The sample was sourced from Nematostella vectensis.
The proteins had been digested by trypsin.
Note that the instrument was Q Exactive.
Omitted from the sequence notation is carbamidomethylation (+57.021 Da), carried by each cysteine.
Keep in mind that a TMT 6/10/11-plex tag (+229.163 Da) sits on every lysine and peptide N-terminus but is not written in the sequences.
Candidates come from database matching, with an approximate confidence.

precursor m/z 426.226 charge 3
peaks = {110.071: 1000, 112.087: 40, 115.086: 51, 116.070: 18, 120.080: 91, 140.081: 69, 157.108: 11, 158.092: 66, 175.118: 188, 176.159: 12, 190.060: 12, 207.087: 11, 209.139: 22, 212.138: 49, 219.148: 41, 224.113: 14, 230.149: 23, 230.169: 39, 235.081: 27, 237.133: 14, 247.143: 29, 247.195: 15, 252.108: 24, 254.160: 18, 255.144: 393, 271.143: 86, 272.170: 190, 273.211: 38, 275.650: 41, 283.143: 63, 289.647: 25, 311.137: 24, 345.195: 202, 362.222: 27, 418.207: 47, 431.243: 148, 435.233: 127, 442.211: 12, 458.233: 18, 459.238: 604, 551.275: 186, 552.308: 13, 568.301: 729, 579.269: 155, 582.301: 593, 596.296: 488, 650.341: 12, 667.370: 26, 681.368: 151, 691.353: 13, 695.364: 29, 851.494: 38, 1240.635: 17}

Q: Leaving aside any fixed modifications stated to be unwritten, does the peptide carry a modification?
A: No, there is none to report.

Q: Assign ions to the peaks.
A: imm. H (110.071) | imm. R-NH3 (112.087) | imm. F (120.080) | y1-H2O+ (157.108) | y1-NH3+ (158.092) | y1+ (175.118) | internal HV-CO (209.139) | internal VF-CO (219.148) | internal NH-CO (224.113) | intact tag (230.169) | internal HV (237.133) | internal VF (247.143) | internal NH (252.108) | y2-H2O+ (254.160) | y2-NH3+ (255.144) | y2+ (272.170) | y4-NH3++ (283.143) | b3-H2O++ (289.647) | internal FY (311.137) | b1+ (345.195) | y3-NH3+ (418.207) | a2+ (431.243) | y3+ (435.233) | b2-NH3+ (442.211) | b2+ (459.238) | a3+ (568.301) | b3-NH3+ (579.269) | y4+ (582.301) | b3+ (596.296) | a4+ (667.370) | y5+ (681.368) | b4+ (695.364)

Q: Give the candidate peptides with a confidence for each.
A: {"DNHVFYPR": "almost certain, 99%"}

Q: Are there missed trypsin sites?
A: Missed cleavages: none.

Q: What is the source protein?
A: 5'-nucleotidase domain-containing protein 3 (NEMVEDRAFT_v1g104395, A7S4J0), residues 429 to 436.

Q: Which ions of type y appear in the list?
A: y1, y2, y3, y4 and y5.

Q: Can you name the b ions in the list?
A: b1, b2, b3 and b4.